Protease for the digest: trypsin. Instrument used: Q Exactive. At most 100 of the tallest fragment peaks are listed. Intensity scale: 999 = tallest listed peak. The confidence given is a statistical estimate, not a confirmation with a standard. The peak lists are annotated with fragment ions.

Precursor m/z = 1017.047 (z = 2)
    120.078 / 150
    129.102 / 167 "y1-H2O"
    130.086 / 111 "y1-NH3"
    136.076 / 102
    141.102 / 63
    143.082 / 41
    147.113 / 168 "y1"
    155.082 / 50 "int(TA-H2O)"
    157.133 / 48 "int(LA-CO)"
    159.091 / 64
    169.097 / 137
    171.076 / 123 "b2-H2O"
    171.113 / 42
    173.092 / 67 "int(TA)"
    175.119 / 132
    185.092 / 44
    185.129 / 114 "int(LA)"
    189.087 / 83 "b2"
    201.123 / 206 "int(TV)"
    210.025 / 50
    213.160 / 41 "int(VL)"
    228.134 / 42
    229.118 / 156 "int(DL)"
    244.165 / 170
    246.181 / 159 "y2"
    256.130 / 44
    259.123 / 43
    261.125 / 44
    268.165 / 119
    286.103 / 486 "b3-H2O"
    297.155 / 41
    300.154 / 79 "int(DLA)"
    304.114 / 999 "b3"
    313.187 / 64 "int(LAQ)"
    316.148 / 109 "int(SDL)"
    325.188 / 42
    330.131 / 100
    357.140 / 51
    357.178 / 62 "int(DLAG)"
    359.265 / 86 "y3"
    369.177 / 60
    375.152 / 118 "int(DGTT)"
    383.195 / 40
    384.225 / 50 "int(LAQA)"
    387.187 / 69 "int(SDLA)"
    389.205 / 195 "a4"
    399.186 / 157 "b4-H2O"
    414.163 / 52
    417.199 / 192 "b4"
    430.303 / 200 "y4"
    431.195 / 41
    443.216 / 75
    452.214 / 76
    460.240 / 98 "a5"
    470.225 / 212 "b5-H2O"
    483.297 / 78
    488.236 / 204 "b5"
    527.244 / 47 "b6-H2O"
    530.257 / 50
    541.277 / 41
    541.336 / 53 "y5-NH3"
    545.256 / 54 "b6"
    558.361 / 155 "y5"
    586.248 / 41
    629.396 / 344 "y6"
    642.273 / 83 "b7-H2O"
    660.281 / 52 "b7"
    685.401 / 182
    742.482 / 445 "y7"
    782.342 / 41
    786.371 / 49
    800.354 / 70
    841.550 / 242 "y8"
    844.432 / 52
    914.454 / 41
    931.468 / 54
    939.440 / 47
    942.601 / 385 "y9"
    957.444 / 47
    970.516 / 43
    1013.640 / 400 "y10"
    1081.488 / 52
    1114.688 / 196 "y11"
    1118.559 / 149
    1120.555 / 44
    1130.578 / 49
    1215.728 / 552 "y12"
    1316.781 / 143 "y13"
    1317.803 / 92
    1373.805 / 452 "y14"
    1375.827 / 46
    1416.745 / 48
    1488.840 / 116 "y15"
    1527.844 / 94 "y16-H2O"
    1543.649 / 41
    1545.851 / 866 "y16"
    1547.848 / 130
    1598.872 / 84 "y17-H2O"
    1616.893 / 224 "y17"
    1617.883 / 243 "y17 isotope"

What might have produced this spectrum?
TSDLAGDGTTTATVLAQAIVK (99%)

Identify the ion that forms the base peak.
The identity of the m/z 304.114 peak is b3: the first 3 residues (TSD), charge 1+.

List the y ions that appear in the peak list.
y1, y2, y3, y4, y5, y6, y7, y8, y9, y10, y11, y12, y13, y14, y15, y16 and y17.